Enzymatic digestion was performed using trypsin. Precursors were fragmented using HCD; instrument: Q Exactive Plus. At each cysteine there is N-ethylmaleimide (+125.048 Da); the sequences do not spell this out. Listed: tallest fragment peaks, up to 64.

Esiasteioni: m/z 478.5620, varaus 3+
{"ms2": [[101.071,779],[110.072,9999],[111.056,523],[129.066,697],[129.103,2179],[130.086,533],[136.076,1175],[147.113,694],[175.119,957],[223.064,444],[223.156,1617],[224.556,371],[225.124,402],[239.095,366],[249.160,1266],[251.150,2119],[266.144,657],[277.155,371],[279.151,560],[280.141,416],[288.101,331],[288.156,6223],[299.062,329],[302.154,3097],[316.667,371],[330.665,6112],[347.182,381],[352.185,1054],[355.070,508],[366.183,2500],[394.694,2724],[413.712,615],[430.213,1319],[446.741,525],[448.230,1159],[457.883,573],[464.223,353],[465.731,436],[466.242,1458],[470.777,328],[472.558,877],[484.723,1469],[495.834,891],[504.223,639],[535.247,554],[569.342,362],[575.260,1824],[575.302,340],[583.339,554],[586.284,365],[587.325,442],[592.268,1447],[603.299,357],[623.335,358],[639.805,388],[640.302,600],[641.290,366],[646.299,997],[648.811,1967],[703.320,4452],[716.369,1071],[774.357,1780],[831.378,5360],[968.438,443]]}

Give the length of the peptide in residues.
Its length is 13 residues.

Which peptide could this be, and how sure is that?
HLNTHGAGAATCR [0.99]

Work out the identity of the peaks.
internal GA-CO (101.07); H immonium (110.07); internal GA (129.07); y1 (175.12); a2 (223.16); b2 (251.15); b5++ (302.15); b6++ (330.67); b3-H2O (347.18); b7++ (366.18); b8++ (394.69); b9++ (430.21); b4-H2O (448.23); b10++ (465.73); b4 (466.24); prec-H2O+++ (472.56); y9++ (484.72); y3 (504.22); y10++ (535.25); y4 (575.26); a5 (575.30); y11++ (592.27); b5 (603.30); y12-H2O++ (639.81); y12-NH3++ (640.30); y5 (646.30); y12++ (648.81); y6 (703.32); y7 (774.36); y8 (831.38); y9 (968.44)